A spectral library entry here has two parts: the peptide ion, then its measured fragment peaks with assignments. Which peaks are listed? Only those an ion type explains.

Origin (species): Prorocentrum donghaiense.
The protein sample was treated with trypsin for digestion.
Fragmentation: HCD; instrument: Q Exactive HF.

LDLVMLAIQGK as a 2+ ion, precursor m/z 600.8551
[101.071 14] [immonium Q];
[104.053 19] [immonium M];
[129.102 45] [y1-H2O];
[130.086 17] [y1-NH3];
[147.112 28] [y1];
[186.124 8] [y2-H2O];
[187.108 13] [y2-NH3];
[201.123 47] [a2];
[204.134 41] [y2];
[229.118 100] [b2];
[298.212 7] [int LAI];
[299.172 13] [int IQG];
[313.187 10] [int AIQ];
[315.165 37] [y3-NH3];
[328.188 19] [int DLV];
[332.192 51] [y3];
[342.202 76] [b3];
[344.200 13] [int LVM];
[413.274 8] [a4];
[429.254 11] [int MLAI];
[441.270 7] [b4];
[445.277 33] [y4];
[516.313 43] [y5];
[629.398 41] [y6];
[760.437 84] [y7];
[859.503 29] [y8];
[972.586 10] [y9];
[1087.622 6] [y10]
Certainty: 0.99

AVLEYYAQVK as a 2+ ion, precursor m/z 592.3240
[101.071 16] [immonium Q];
[102.055 9] [immonium E];
[129.102 86] [y1-H2O];
[130.086 39] [y1-NH3];
[136.076 63] [immonium Y];
[143.118 100] [a2];
[147.113 62] [y1];
[171.112 67] [b2];
[246.181 10] [y2];
[284.197 16] [b3];
[299.172 8] [int AQV];
[357.214 8] [y3-NH3];
[363.166 9] [int YAQ];
[374.240 10] [y3];
[406.195 10] [int LEY];
[445.277 19] [y4];
[608.343 14] [y5];
[771.402 41] [y6];
[900.446 23] [y7];
[1013.534 21] [y8]
Certainty: 0.99

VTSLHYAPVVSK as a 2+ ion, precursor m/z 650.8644
[101.107 3] [immonium K];
[110.071 47] [immonium H];
[129.102 68] [y1-H2O];
[130.086 27] [y1-NH3];
[130.104 2] [y1-H2O M+1];
[136.075 4] [immonium Y];
[147.112 51] [y1];
[169.096 3] [int AP];
[169.133 4] [int PV-CO];
[173.128 25] [a2];
[183.111 13] [b2-H2O];
[187.107 3] [int VS];
[197.127 10] [int PV];
[201.122 15] [b2];
[216.133 27] [y2-H2O];
[234.144 100] [y2];
[251.148 10] [int LH];
[270.145 45] [b3-H2O];
[288.153 12] [b3];
[296.195 5] [int PVV];
[301.128 5] [int HY];
[333.213 34] [y3];
[338.178 9] [int SLH];
[372.167 5] [int HYA];
[383.226 9] [b4-H2O];
[439.226 3] [int TSLH];
[450.749 4] [y8++];
[510.300 15] [a5];
[520.279 3] [b5-H2O];
[529.331 36] [y5];
[538.296 24] [b5];
[600.371 25] [y6];
[701.365 21] [b6];
[754.381 6] [b7-H2O];
[763.434 35] [y7];
[772.396 40] [b7];
[869.440 4] [b8];
[900.493 24] [y8];
[940.520 3] [a9];
[968.510 24] [b9];
[1013.570 3] [y9];
[1067.583 10] [b10];
[1100.602 5] [y10]
Certainty: 0.99

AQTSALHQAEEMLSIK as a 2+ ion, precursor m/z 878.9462
[101.071 35] [immonium Q];
[102.055 17] [immonium E];
[104.053 66] [immonium M];
[110.071 25] [immonium H];
[129.102 67] [y1-H2O];
[130.086 53] [y1-NH3];
[147.112 100] [y1];
[183.076 23] [b2-NH3];
[200.102 66] [b2];
[260.196 34] [y2];
[283.139 9] [b3-H2O];
[301.150 16] [b3];
[329.145 39] [int QAE];
[347.227 41] [y3];
[370.176 7] [b4-H2O];
[371.151 6] [b4-NH3];
[441.208 10] [b5-H2O];
[460.308 8] [y4];
[591.353 10] [y5];
[709.353 24] [b7];
[837.406 9] [b8];
[908.448 7] [b9];
[920.469 24] [y8];
[1031.504 7] [y9-NH3];
[1037.485 7] [b10];
[1048.531 24] [y9];
[1166.541 25] [b11];
[1185.594 50] [y10];
[1297.583 23] [b12];
[1410.665 8] [b13];
[1480.665 6] [b14-NH3]
Certainty: 0.99